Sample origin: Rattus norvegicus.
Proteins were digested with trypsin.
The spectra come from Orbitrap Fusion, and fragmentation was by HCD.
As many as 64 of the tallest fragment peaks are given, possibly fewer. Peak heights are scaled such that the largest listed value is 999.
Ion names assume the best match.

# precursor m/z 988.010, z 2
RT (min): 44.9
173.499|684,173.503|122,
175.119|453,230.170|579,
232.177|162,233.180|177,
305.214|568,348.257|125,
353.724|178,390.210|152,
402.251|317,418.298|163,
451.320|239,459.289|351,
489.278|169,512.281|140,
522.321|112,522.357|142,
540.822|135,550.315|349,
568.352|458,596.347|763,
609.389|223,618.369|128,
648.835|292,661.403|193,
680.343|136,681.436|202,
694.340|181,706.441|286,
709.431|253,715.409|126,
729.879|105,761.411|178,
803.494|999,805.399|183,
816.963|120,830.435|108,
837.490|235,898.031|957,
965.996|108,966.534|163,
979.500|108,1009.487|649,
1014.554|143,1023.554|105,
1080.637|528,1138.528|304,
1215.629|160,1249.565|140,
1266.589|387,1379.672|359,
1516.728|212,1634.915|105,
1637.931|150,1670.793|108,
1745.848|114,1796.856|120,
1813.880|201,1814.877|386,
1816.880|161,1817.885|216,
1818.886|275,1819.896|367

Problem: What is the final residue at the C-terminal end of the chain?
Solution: Arginine, written R.

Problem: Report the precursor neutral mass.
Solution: 1974.005 Da, which is the difference m/z − 1.00728 multiplied by 2.

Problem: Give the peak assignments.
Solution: 175.119 y1+ | 305.214 cleaved tag | 390.210 y3+ | 459.289 b2+ | 489.278 y4+ | 512.281 b7++ | 568.352 a3+ | 596.347 b3+ | 681.436 a4+ | 694.340 b10++ | 709.431 b4+ | 805.399 y7+ | 837.490 b5+ | 966.534 b6+ | 979.500 p-NH3++ | 1009.487 y9+ | 1023.554 b7+ | 1138.528 y10+ | 1249.565 y11-NH3+ | 1266.589 y11+ | 1379.672 y12+ | 1516.728 y13+

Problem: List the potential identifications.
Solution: [TMTpro]-PGHLQEGFGC[Carbamidomethyl]VVTNR
Confidence: very high
Alternatives: none